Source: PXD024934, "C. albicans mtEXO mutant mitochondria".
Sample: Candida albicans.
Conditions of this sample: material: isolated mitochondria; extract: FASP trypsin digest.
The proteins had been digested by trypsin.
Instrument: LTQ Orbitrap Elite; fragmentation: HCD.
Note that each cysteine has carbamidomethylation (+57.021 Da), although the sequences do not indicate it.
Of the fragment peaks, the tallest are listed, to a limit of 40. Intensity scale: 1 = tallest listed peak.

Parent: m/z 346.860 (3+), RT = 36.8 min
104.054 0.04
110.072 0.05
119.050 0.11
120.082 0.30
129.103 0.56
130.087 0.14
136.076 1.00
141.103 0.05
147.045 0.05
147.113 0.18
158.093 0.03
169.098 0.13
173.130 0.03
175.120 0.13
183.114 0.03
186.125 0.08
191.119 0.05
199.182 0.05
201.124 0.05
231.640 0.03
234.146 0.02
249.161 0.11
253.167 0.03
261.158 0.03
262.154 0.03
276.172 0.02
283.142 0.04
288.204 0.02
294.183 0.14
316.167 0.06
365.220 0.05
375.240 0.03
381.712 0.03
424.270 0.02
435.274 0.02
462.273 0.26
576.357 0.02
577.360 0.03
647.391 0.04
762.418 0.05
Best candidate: YLDGKPAFK, probability 99%
Chemical formula: C50H75N11O13; Calculated mass: 1037.5546 Da; Explained intensity: 79%; Bond coverage: 6 of 8; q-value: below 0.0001; From protein: M-AAA protease subunit (CAALFM_C200700WA, Q5AD10); Location: 825-833; Species: Candida albicans; Order not shown by the fragments: Y1-L2, G4-K5
Matched peaks: 120.082 [imm F], 129.103 [y1-H2O], 130.087 [y1-NH3], 136.076 [imm Y], 141.103 [PA-CO internal], 147.113 [y1], 169.098 [PA internal], 183.114 [y3^2], 186.125 [GK internal], 231.640 [y4^2], 249.161 [a2], 276.172 [y2-H2O], 294.183 [y2], 316.167 [PAF internal], 365.220 [y3], 381.712 [y7^2], 462.273 [y4], 647.391 [y6], 762.418 [y7]